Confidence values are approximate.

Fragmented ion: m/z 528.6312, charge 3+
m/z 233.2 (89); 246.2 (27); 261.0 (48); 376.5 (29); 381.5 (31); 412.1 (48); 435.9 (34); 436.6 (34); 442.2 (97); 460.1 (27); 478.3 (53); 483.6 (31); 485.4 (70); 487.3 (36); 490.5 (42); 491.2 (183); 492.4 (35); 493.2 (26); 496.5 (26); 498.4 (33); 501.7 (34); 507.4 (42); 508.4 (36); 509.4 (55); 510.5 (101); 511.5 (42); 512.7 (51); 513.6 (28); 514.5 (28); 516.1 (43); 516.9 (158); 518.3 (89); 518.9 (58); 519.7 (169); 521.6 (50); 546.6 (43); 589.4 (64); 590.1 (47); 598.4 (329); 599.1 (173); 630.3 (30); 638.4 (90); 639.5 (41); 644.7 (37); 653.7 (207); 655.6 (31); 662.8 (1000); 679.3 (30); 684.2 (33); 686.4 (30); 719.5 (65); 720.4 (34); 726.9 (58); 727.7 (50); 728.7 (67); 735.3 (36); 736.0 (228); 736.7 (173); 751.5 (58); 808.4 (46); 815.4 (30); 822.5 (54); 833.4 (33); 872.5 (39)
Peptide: IFKSQGTALEKYAK - 99%
Chemical formula: C73H118N18O21
Explained intensity: 44%
Neutral mass: 1582.872 Da
Stretches of unproven order: S4-T7, K11-K14
Fragment assignments: 509.4 -> y4+; 638.4 -> y5+; 751.5 -> y6+; 822.5 -> y7+; 598.4 -> y11++; 662.8 -> y12++; 442.2 -> y12+++; 736.0 -> y13++; 833.4 -> b8+; 653.7 -> y12-H2O++; 233.2 -> a2+; 639.5 -> y5+ iso1

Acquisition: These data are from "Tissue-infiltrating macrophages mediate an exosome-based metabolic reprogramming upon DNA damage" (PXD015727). The specimen is from Mus musculus. The protease here was trypsin. Source instrument: LTQ Orbitrap. Fragment masses are of low resolution, good to about 0.5 m/z.